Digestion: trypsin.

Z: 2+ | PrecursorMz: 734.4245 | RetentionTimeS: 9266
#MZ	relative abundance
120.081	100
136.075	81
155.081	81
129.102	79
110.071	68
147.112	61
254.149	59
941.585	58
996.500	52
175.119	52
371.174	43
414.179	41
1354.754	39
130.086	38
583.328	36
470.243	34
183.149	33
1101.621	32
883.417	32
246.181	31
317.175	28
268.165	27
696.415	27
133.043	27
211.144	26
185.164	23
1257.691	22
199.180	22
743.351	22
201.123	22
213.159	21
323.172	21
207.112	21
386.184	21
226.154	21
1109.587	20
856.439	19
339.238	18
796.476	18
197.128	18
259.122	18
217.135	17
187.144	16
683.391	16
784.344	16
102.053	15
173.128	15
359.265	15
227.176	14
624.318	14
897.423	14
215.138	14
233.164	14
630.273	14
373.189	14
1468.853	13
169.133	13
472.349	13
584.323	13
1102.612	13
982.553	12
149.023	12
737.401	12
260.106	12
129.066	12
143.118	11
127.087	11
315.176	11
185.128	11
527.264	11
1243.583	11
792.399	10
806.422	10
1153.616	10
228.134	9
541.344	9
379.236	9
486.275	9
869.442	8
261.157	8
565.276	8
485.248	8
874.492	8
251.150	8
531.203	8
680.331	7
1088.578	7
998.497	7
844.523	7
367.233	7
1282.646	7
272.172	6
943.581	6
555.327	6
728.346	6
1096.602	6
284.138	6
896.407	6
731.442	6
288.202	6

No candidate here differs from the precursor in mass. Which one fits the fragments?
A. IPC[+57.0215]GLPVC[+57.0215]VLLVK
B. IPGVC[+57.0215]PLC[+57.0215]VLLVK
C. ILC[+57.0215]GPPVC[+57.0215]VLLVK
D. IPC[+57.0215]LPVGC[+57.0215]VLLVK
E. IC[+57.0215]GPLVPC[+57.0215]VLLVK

Choose B, IPGVC[+57.0215]PLC[+57.0215]VLLVK. Per candidate, the matched b and y ions number 13 for A, 19 for B, 11 for C, 13 for D and 10 for E.

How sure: 0.99
Peak identities: 129.10 [y1-H2O], 130.09 [y1-NH3], 133.04 [imm C(cam)], 147.11 [y1], 183.15 [a2], 211.14 [b2], 246.18 [y2], 254.15 [PGV internal], 268.17 [b3], 339.24 [a4], 359.27 [y3], 367.23 [b4], 371.17 [C[+57.0215]PL internal], 373.19 [LC[+57.0215]V internal], 414.18 [PGVC[+57.0215] internal], 470.24 [VC[+57.0215]PL internal], 472.35 [y4], 486.28 [LC[+57.0215]VL internal], 527.26 [b5], 531.20 [C[+57.0215]PLC[+57.0215] internal], 583.33 [PLC[+57.0215]VL internal], 624.32 [b6], 696.42 [PLC[+57.0215]VLL internal], 731.44 [y6], 737.40 [b7], 844.52 [y7], 869.44 [a8], 897.42 [b8], 941.59 [y8], 996.50 [b9], 1101.62 [y9], 1109.59 [b10], 1257.69 [y11], 1354.75 [y12]